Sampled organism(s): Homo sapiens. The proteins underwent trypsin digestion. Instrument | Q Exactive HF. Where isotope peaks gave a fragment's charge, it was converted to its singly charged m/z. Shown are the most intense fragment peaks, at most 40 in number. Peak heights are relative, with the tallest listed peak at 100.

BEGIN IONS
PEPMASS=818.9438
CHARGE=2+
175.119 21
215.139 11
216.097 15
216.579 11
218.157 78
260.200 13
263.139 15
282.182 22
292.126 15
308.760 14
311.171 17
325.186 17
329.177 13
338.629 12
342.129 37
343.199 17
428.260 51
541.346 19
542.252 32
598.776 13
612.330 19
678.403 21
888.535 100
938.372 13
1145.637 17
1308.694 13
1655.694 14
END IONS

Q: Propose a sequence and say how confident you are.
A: LSQYQEPLHLPGVR (99%)

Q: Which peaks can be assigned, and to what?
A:
888.535 y8
428.260 y4
175.119 y1
678.403 y6
541.346 y5
311.171 b3-H2O
1145.637 y10
216.097 int(SQ)
292.126 int(QY)
329.177 b3
1308.694 y11